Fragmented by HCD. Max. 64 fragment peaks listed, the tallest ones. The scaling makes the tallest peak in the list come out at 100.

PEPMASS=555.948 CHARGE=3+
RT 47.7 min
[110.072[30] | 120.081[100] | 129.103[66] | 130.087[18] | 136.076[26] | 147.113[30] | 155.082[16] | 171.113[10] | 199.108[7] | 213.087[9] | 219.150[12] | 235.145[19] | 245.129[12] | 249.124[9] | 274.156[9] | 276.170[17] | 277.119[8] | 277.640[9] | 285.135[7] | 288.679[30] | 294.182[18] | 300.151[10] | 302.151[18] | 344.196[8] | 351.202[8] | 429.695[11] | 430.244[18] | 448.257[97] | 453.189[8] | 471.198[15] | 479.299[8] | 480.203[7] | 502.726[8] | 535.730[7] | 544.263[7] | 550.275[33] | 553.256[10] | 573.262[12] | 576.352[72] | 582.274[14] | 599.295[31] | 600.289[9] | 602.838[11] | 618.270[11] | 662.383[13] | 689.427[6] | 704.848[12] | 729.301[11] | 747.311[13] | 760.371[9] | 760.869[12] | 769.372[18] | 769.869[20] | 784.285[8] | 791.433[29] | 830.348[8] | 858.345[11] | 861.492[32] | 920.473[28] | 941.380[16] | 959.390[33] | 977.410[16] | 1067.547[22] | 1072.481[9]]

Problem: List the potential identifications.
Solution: KEGFHFEETLPGFK
Confidence: very high, 99%

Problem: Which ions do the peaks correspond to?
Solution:
120.081,immonium F
448.257,y4
129.103,y1-18
550.275,p-17(3+)
599.295,b5
147.113,y1
110.072,immonium H
791.433,y7
920.473,y8
1067.547,y9
769.869,y13(2+) iso1
430.244,y4-18
302.151,internal-PGF
130.087,y1-17
294.182,y2
769.372,y13(2+)
276.170,y2-18
155.082,internal-PG
471.198,internal-EGFH
582.274,b5-17
662.383,y6
760.869,b13(2+) iso1
704.848,y12(2+)
429.695,b7-17(2+)
300.151,b5(2+)
553.256,b9(2+)
249.124,internal-FE-28
760.371,b13(2+)
277.119,internal-FE
351.202,y3
502.726,b8(2+)
285.135,internal-FH

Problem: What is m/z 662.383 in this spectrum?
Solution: m/z 662.383, ion y6, the last 6 residues (TLPGFK), charge 1+.

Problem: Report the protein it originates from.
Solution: Glucose 1,6-bisphosphate synthase (PGM2L1, Q6PCE3), residues 400 to 413.

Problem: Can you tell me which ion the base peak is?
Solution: m/z 120.081 is labelled immonium F, which refers to the immonium ion of phenylalanine.

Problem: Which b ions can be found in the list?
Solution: b5, b8, b9 and b13.